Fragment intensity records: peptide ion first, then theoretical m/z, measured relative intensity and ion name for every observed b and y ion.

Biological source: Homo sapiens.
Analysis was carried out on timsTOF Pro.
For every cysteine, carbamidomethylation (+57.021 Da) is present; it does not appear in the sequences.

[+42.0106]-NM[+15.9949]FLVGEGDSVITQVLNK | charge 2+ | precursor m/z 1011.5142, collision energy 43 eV
261.156 19 y2
304.096 26 b2
374.240 38 y3
451.165 72 b3
473.308 30 y4
564.249 100 b4
601.367 25 y5
663.317 33 b5
702.414 35 y6
720.339 9 b6
815.499 29 y7
849.381 15 b7
906.403 15 b8
914.567 4 y8
1001.599 19 y9
1021.430 19 b9
1108.462 8 b10
1173.647 11 y11
1302.690 20 y12
1320.614 18 b12
1359.711 22 y13
1458.780 16 y14
1648.789 8 b15

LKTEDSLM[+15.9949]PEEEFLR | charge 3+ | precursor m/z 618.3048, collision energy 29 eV
288.203 15 y2
343.234 32 b3
394.213 33 b7++
435.271 24 y3
460.230 100 y7++
467.731 56 b8++
472.277 29 b4
516.258 24 b9++
533.747 24 y8++
564.314 30 y4
587.304 22 b5
645.300 23 b11++
674.336 50 b6
693.357 28 y5
787.420 50 b7
806.364 32 y13++
822.399 26 y6
919.452 85 y7
934.455 16 b8
1289.593 5 b11

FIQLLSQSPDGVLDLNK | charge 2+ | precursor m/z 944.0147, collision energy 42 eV
261.160 29 b2
374.240 24 y3
389.218 69 b3
489.267 35 y4
502.302 100 b4
602.351 15 y5
615.386 30 b5
701.419 9 y6
702.419 16 b6
758.441 20 y7
830.477 15 b7
917.509 9 b8
970.520 21 y9
1014.562 18 b9
1057.552 21 y10
1129.589 17 b10
1185.611 36 y11
1186.610 24 b11
1272.643 18 y12
1285.679 16 b12
1385.727 20 y13
1498.811 11 y14

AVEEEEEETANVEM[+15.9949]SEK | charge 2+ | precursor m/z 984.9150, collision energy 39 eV
300.155 30 b3
363.187 83 y3
429.198 32 b4
510.223 100 y4
558.241 45 b5
639.265 77 y5
687.283 59 b6
738.334 51 y6
816.326 38 b7
852.377 81 y7
923.414 81 y8
945.368 14 b8
1024.462 55 y9
1046.416 58 b9
1117.453 92 b10
1153.504 81 y10
1282.547 52 y11
1540.632 30 y13

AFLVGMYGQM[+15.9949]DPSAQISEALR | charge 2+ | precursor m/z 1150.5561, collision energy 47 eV
288.203 73 y2
332.197 89 b3
359.240 70 y3
431.265 61 b4
488.283 60 y4
488.287 80 b5
575.315 54 y5
619.327 77 b6
688.399 27 y6
782.391 85 b7
816.457 100 y7
887.495 12 y8
967.471 69 b9
1071.579 59 y10
1114.506 75 b10
1186.606 31 y11
1229.533 35 b11
1518.722 65 y14

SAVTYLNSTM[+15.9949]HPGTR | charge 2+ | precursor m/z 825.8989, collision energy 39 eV
258.145 21 b3
333.188 6 y3
359.193 19 b4
430.241 100 y4
522.256 15 b5
567.300 27 y5
635.340 18 b6
714.335 11 y6
749.383 13 b7
815.383 9 y7
836.415 14 b8
902.415 9 y8
1016.458 34 y9
1084.498 4 b10
1129.542 17 y10
1221.557 18 b11
1292.605 10 y11
1393.653 16 y12
1476.679 10 b14

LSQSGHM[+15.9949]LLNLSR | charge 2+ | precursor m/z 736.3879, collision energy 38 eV
262.151 62 y2
329.182 50 b3
375.235 41 y3
416.214 73 b4
473.235 40 b5
489.278 100 y4
602.362 48 y5
610.294 58 b6
715.446 44 y6
757.330 21 b7
862.482 31 y7
870.414 72 b8
983.498 27 b9
999.540 12 y8
1056.562 33 y9
1097.541 58 b10
1143.594 32 y10
1210.625 48 b11
1297.657 23 b12

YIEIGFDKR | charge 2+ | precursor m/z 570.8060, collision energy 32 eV
277.155 30 b2
303.214 80 y2
406.197 60 b3
418.241 44 y3
519.281 32 b4
565.309 59 y4
622.331 100 y5
723.371 47 b6
735.415 43 y6
864.457 91 y7
966.493 31 b8
977.541 19 y8

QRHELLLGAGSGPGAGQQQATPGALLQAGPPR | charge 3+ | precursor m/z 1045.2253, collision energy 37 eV
285.167 90 b2
426.246 86 y4
426.259 63 y8++
538.304 97 b10++
551.268 83 b4
625.342 57 y6
664.353 56 b5
777.437 100 b6
815.426 52 b17++
851.510 12 y8
880.974 94 y18++
890.521 64 b7
943.485 74 b19++
947.542 48 b8
958.011 72 y20++
979.004 56 b20++
1018.579 24 b9
1029.527 63 b21++
1030.038 81 y22++
1058.548 53 y23++
1075.601 30 b10
1076.621 27 y11
1094.067 40 y24++
1142.083 67 b24++
1162.633 11 b11
1177.669 56 y12
1198.625 76 b25++
1235.662 94 y27++
1292.204 39 y28++
1425.255 29 y30++

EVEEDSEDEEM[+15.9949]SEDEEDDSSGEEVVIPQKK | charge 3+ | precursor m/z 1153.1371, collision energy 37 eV
470.795 45 y8++
487.203 56 b4
500.319 93 y4
563.827 100 y10++
602.230 21 b5
607.343 64 y11++
613.403 47 y5
650.859 71 y12++
708.372 38 y13++
811.540 12 y7
818.305 19 b7
830.407 41 y15++
933.332 16 b8
952.442 41 y17++
1060.479 41 y19++
1062.375 27 b9
1133.997 39 y20++
1198.518 8 y21++
1263.040 9 y22++
1320.553 33 y23++
1428.590 19 y25++
1550.625 34 y27++

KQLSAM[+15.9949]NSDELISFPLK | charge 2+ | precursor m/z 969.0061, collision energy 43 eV
257.161 8 b2
357.250 100 y3
370.245 18 b3
457.277 36 b4
504.318 46 y4
528.314 28 b5
591.350 57 y5
704.434 16 y6
817.518 16 y7
946.561 26 y8
991.451 27 b9
1120.494 6 b10
1148.620 26 y10
1233.578 20 b11
1262.663 31 y11
1346.662 37 b12
1409.698 6 y12
1433.694 22 b13
1567.767 6 y14